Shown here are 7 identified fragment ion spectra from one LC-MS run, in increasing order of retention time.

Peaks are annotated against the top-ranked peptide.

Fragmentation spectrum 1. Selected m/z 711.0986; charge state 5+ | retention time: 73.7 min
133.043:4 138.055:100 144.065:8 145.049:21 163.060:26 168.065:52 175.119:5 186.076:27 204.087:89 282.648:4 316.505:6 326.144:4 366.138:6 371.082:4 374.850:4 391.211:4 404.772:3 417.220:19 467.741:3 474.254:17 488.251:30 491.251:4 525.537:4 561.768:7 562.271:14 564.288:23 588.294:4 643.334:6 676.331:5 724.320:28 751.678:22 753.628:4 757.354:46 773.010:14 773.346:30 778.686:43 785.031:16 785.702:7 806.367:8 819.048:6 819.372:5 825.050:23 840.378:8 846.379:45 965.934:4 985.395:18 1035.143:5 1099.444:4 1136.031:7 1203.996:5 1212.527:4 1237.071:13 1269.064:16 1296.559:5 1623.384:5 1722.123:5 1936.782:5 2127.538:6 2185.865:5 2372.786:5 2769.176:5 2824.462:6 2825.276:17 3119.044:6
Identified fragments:
138.06  HexNAc fragment
204.09  HexNAc
168.07  HexNAc-2H2O
846.38  Y1^3
778.69  Y0^3
488.25  b6^2
724.32  y6
186.08  HexNAc-H2O
564.29  y5
417.22  y4
985.40  y8
1269.06  Y1^2
562.27  b7^2 iso1
144.07  HexNAc fragment
561.77  b7^2
366.14  HexHexNAc
175.12  y1
1212.53  y10
1099.44  y9
133.04  imm C(cam)
374.85  b7^3
391.21  b4^2
282.65  y5^2
ID: [TMT6plex]-RHEEGHM[Oxidation]LN[Glycan:HexNAc2Hex5]C[Carbamidomethyl]TC[Carbamidomethyl]FGQGR selected as M+1
Estimated confidence: fairly high
Other candidates: none in contention
Calculated monoisotopic mass: 3549.4643 Da; Matched intensity: 58%; Backbone bonds with an ion: 9 of 16

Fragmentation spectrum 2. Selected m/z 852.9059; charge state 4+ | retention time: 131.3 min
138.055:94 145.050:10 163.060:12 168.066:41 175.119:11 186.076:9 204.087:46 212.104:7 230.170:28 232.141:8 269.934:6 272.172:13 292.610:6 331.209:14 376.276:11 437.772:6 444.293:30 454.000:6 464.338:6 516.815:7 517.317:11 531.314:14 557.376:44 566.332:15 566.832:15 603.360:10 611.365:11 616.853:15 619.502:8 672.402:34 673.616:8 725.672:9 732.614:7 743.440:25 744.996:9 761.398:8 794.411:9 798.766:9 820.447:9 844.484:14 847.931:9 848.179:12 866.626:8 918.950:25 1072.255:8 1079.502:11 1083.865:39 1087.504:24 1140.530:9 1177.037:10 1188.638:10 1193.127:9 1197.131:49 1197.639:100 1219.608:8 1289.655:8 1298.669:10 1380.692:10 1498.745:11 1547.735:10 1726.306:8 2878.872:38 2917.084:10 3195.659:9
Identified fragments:
1197.64  Y1^2 iso1
138.06  HexNAc fragment
1197.13  Y1^2
204.09  HexNAc
557.38  y5
168.07  HexNAc-2H2O
672.40  y6
444.29  y4
230.17  whole tag
743.44  y7
844.48  y8
331.21  y3
175.12  y1
1298.67  Y2^2
186.08  HexNAc-H2O
232.14  y2
1219.61  y12
ID: [TMT6plex]-RLN[Glycan:HexNAc2Hex5]TTGVSAGC[Carbamidomethyl]TADLLVGR selected as M+2
Estimated confidence: fairly high
Other candidates: none in contention
Calculated monoisotopic mass: 3405.6018 Da; Matched intensity: 51%; Backbone bonds with an ion: 9 of 18

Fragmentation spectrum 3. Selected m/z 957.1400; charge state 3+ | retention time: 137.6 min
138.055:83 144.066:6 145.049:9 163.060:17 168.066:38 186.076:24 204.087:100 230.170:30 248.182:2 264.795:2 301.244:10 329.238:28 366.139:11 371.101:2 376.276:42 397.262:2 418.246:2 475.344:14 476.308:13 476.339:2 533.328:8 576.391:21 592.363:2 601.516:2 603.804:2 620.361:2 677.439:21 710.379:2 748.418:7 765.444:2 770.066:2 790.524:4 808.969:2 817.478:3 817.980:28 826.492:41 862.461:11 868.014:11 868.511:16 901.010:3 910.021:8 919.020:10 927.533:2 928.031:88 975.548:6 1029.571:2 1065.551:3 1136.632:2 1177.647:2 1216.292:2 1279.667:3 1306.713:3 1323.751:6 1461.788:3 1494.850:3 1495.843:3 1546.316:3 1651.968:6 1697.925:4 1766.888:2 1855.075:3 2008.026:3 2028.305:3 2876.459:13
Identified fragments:
204.09  HexNAc
928.03  Y1^2
138.06  HexNAc fragment
376.28  y1
826.49  Y0^2
168.07  HexNAc-2H2O
230.17  whole tag
329.24  b1
186.08  HexNAc-H2O
677.44  y4
576.39  y3
475.34  y2
476.31  b2
366.14  HexHexNAc
862.46  b6
301.24  a1
533.33  b3
748.42  b5
1323.75  y10
975.55  b7
1651.97  Y0
144.07  HexNAc fragment
790.52  y5
1306.71  y10-17
620.36  b4
1029.57  Y2^2
1177.65  b9
592.36  a4
ID: [TMT6plex]-VFGSQN[Glycan:HexNAc2Hex5]LTTVK[TMT6plex] selected as M+1
Estimated confidence: fairly high
Other candidates: none in contention
Calculated monoisotopic mass: 2867.3939 Da; Matched intensity: 78%; Backbone bonds with an ion: 10 of 10

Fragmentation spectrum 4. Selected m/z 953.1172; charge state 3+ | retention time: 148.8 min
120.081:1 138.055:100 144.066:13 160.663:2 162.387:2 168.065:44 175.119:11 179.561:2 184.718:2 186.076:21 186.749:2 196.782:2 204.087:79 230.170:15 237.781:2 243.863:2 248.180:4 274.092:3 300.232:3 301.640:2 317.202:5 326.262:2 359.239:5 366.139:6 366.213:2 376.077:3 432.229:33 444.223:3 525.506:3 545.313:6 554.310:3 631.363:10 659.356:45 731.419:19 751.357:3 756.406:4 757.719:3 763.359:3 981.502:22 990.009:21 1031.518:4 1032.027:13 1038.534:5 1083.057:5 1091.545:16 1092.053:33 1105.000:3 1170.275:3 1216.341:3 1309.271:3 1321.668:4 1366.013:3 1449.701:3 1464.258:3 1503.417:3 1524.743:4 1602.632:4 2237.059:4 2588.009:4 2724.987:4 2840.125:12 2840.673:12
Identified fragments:
138.06  HexNAc fragment
204.09  HexNAc
659.36  b4
168.07  HexNAc-2H2O
432.23  b2
1092.05  Y1^2 iso1
990.01  Y0^2
186.08  HexNAc-H2O
731.42  y6
1091.55  Y1^2
230.17  whole tag
144.07  HexNAc fragment
175.12  y1
631.36  a4
545.31  b3
366.14  HexHexNAc
359.24  y3
317.20  b1
1038.53  y9
756.41  b5
444.22  int(PFQA)
366.21  y6^2
120.08  imm F
ID: [TMT6plex]-SDLNPANGSYPFQALR, glycosylated (about 876 Da of glycan, composition uncertain), taking the precursor as the M+2 isotope peak
Estimated confidence: fairly high
Other candidates: none in contention

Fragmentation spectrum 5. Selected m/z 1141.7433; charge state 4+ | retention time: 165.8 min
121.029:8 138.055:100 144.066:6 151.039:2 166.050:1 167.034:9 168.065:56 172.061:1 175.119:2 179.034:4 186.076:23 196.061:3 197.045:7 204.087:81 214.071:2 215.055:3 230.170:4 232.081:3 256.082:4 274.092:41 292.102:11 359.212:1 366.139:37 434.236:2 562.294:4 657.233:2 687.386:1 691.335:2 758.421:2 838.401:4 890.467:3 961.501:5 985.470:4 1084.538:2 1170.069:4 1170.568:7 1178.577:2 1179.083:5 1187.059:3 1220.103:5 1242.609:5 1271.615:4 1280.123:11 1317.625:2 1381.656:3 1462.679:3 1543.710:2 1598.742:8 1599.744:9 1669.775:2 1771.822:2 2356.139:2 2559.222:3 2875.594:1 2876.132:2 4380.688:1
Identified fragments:
138.06  HexNAc fragment
204.09  HexNAc
168.07  HexNAc-2H2O
274.09  NeuAc-H2O
366.14  HexHexNAc
186.08  HexNAc-H2O
292.10  NeuAc
1280.12  Y1^2
1599.74  y15 iso1
1598.74  y15
144.07  HexNAc fragment
1242.61  y11
1179.08  Y0^2 iso1
562.29  y5
838.40  y7
985.47  y8
230.17  whole tag
2559.22  Y1
1381.66  Y2^2
1462.68  Y3^2
1084.54  y9
1543.71  Y4^2
1669.78  y16
1178.58  Y0^2
758.42  b5
2356.14  Y0
691.34  y6
175.12  y1
657.23  HexHexNAcNeuAc
434.24  y4
359.21  b1
687.39  b4
ID: [TMT6plex]-ENLTAPGSDSAVFFEQGTTR, glycosylated (about 2206 Da of glycan, composition uncertain), taking the precursor as the M+2 isotope peak
Estimated confidence: fairly high
Other candidates: none in contention

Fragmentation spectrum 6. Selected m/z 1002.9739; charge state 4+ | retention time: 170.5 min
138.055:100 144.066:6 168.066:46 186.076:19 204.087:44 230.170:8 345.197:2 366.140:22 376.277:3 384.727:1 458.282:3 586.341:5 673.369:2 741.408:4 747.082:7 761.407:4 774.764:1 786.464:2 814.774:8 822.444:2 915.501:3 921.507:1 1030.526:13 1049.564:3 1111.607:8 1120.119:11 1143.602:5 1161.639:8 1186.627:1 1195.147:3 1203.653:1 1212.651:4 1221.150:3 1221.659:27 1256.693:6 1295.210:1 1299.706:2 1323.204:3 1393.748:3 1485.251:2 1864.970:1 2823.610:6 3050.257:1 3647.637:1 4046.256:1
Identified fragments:
138.06  HexNAc fragment
168.07  HexNAc-2H2O
204.09  HexNAc
1221.66  Y1^2
366.14  HexHexNAc
186.08  HexNAc-H2O
1030.53  b7
1120.12  Y0^2
814.77  Y1^3
230.17  whole tag
747.08  Y0^3
144.07  HexNAc fragment
1256.69  b9
586.34  b3
1143.60  b8
761.41  b11^2
1323.20  Y2^2
915.50  b6
376.28  y1
1393.75  b10
458.28  b2
1485.25  Y4^2
786.46  b5
673.37  b4
345.20  b1
ID: [TMT6plex]-DLQSLEDILHQVENK[TMT6plex] carrying about 1769 Da of N-glycan of unsettled composition, taking the precursor as the M+1 isotope peak
Estimated confidence: fairly high
Other candidates: none in contention

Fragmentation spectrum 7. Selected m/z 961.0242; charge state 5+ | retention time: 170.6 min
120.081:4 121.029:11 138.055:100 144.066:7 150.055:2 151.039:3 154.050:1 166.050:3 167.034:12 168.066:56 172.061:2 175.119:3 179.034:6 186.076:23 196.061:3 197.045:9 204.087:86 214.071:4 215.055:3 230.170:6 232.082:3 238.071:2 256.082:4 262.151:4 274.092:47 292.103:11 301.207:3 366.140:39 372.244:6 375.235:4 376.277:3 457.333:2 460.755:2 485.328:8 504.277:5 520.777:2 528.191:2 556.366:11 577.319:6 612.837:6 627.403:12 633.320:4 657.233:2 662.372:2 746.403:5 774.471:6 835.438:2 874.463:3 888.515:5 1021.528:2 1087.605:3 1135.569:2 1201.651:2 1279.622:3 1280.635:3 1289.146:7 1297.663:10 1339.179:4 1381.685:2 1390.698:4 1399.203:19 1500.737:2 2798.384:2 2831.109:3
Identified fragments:
138.06  HexNAc fragment
204.09  HexNAc
168.07  HexNAc-2H2O
274.09  NeuAc-H2O
366.14  HexHexNAc
186.08  HexNAc-H2O
1399.20  Y1^2
627.40  b5
292.10  NeuAc
556.37  b4
485.33  b3
144.07  HexNAc fragment
372.24  b2
230.17  whole tag
774.47  b6
504.28  y4
888.52  b7
746.40  y6
262.15  y2
633.32  y5
375.24  y3
120.08  imm F
175.12  y1
1280.64  y11 iso1
301.21  b1
1279.62  y11
874.46  y7
1087.61  b9
1021.53  y8
657.23  HexHexNAcNeuAc
1135.57  y9
1500.74  Y2^2
528.19  Hex2HexNAc
457.33  a3
1201.65  b10
ID: [TMT6plex]-AALAAFNAQNN[Glycan:HexNAc4Hex5NeuAc2]GSNFQLEEISR selected as M+2
Estimated confidence: fairly high
Other candidates: none in contention
Calculated monoisotopic mass: 4798.0812 Da; Matched intensity: 80%; Backbone bonds with an ion: 19 of 21

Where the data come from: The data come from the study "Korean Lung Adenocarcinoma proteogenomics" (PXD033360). Organism: Homo sapiens. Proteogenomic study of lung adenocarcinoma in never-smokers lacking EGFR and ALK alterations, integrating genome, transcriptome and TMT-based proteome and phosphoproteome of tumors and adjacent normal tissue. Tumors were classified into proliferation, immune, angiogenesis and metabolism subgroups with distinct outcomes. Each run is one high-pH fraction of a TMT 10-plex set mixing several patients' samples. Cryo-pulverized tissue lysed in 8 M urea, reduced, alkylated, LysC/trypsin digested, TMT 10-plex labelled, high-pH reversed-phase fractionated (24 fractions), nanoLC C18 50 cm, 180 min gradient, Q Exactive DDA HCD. The sample: material: lung tissue; clinical group: never-smoker lung adenocarcinoma without EGFR or ALK alteration; extract: tryptic peptides, high-pH reversed-phase fraction, global proteome; fraction: 14. Proteins were subjected to digestion with trypsin. Run on Q Exactive, fragmented with HCD.